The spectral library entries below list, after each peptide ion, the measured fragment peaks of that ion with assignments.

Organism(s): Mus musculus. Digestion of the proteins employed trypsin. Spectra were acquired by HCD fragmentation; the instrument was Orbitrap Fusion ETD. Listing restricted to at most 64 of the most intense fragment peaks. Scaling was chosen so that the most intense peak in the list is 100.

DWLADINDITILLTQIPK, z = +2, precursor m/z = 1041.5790
	120.081, 14
	129.102, 6 y1-H2O
	130.065, 5
	136.076, 11
	147.112, 6 y1
	159.092, 8 Imm-W
	173.566, 22
	173.585, 58
	175.119, 7
	187.087, 8
	201.124, 9 int DI-CO
	226.156, 6 y2-H2O
	229.119, 5 int DI
	230.114, 5 int TQ
	244.166, 35 y2
	274.119, 45 a2
	284.102, 14 b2-H2O
	298.141, 8
	300.158, 14 int LAD
	302.114, 100 b2
	343.161, 8 int DIN
	357.251, 8 y3
	415.199, 44 b3
	426.198, 6
	456.281, 9 int LLTQ
	458.188, 6 int DIND
	485.308, 6 y4
	486.237, 16 b4
	539.285, 11
	569.363, 8
	583.254, 7 b5-H2O
	586.358, 21 y5
	601.264, 19 b5
	642.315, 6
	652.393, 6
	670.391, 9
	686.349, 6 a6
	699.441, 13 y6
	714.350, 13 b6
	749.432, 6
	765.489, 6
	766.465, 6
	783.488, 8
	812.529, 22 y7
	838.441, 7
	866.494, 9
	896.489, 7
	925.602, 9 y8
	969.532, 6
	970.554, 7
	994.565, 6
	1026.657, 29 y9
	1057.569, 6
	1077.650, 6
	1139.742, 11 y10
	1191.672, 6
	1192.669, 10
	1254.770, 14 y11
	1291.744, 11
	1368.815, 35 y12
	1481.902, 7 y13
	1596.925, 20 y14
	1667.960, 15 y15
	1791.969, 6
Posterior probability: 0.99

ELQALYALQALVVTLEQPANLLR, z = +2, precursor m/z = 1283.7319
	120.080, 7
	120.831, 3
	125.342, 4
	136.075, 10 Imm-Y
	138.054, 8
	163.576, 4
	173.562, 6
	173.577, 100
	175.119, 9 y1
	192.735, 4
	193.229, 4
	201.124, 4
	204.088, 6
	217.084, 5
	226.119, 18
	227.177, 5
	242.150, 5
	254.016, 5
	258.107, 7
	261.157, 6
	339.203, 23
	372.184, 4
	442.230, 5 b4
	446.262, 6
	452.292, 5
	492.195, 5
	556.316, 10
	599.233, 10
	627.357, 5 y11^2
	680.404, 7
	683.423, 12 y6
	745.377, 6
	756.403, 6
	757.390, 6
	789.414, 6 b7
	805.371, 36
	807.367, 6
	833.391, 5
	836.411, 6
	918.459, 8
	931.391, 6
	940.527, 9 y8
	1016.510, 8
	1027.535, 7
	1101.590, 7 b10
	1130.183, 5
	1154.651, 13 y10
	1238.631, 7
	1253.718, 16 y11
	1352.796, 9 y12
	1353.770, 9
	1407.646, 7
	1465.877, 9 y13
	1536.924, 7 y14
	1577.743, 23
	1578.785, 6
	1621.753, 16
	1664.981, 11 y15
	1676.828, 11
	1731.902, 10
Posterior probability: 0.98

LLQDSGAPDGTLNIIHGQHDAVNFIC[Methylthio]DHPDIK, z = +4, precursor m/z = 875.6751
	129.102, 14 y1-H2O
	147.113, 21 y1
	173.584, 15
	199.181, 100 a2
	213.087, 32 int PD
	216.098, 15 int SGA
	227.067, 15
	227.176, 40 b2
	242.078, 33 int DSG-H2O
	242.151, 24 int LQ
	244.093, 43 int QD
	260.088, 28 int DSG
	260.198, 68 y2
	313.115, 14 int QDS-H2O
	331.126, 37 int QDS
	353.110, 26
	355.236, 19 b3
	357.178, 16 int LQD
	371.121, 40
	442.160, 23
	444.211, 15 int LQDS
	459.185, 18
	470.262, 13 b4
	472.278, 83 y4
	557.295, 14 b5
	591.328, 21 y5-H2O
	598.285, 19 int PDGTLN
	609.338, 74 y5
	685.356, 14 b7
	699.844, 24
	711.368, 23
	735.363, 34
	784.897, 21
	785.397, 23
	841.919, 23
	842.420, 27
	867.431, 16
	873.364, 59 y7
	915.452, 19
	927.921, 18 y16^2
	928.428, 29 y16^2 M+1
	933.450, 30
	939.118, 72 y25^3
	961.511, 19
	963.478, 13
	986.449, 46 y8
	988.431, 19
	996.450, 42 y17^2
	1052.992, 27 y18^2
	1133.517, 28 y9
	1158.528, 14
	1166.553, 23 y20^2
	1172.538, 16
	1193.589, 16
	1223.097, 15 y21^2
	1247.561, 61 y10
	1278.582, 22
	1302.137, 20 y23^2
	1346.630, 16 y11
	1359.650, 14 y24^2
	1399.667, 26 y12-H2O
	1408.179, 46 y25^2
	1417.668, 16 y12
	1418.673, 17 y12 M+1
Posterior probability: 0.99

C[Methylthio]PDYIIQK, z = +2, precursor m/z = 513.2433
	120.081, 42
	122.009, 18 a1
	124.076, 30
	129.103, 52 y1-H2O
	130.087, 35 y1-NH3
	136.076, 32 Imm-Y
	147.113, 48 y1
	152.071, 23
	159.092, 14
	159.113, 31
	170.061, 29
	172.073, 17
	173.576, 65
	175.120, 20
	183.151, 8
	185.093, 13
	201.105, 12
	213.088, 28
	219.063, 26 a2
	226.119, 8
	229.101, 12
	240.135, 13
	242.152, 20
	247.059, 9 b2
	251.105, 10
	255.147, 9
	257.163, 22 y2-H2O
	258.146, 41 y2-NH3
	260.105, 13
	275.173, 30 y2
	277.157, 10
	279.099, 17
	319.142, 22
	339.084, 8
	353.220, 11
	359.194, 10
	362.087, 13 b3
	376.153, 33 int PDY
	388.259, 42 y3
	392.185, 27 int DYI
	419.751, 12
	438.749, 54 y7^2
	461.243, 10
	477.147, 10
	485.287, 18
	489.243, 25
	496.293, 9
	497.157, 9 a4
	497.287, 27
	501.345, 29 y4
	511.328, 42
	525.149, 12 b4
	584.381, 14
	602.326, 11 int PDYII
	610.246, 9
	610.393, 21
	664.408, 41 y5
	670.387, 12
	707.426, 100
	741.443, 10
	779.438, 62 y6
	838.489, 10
	857.404, 11
	876.487, 12 y7
Posterior probability: 0.99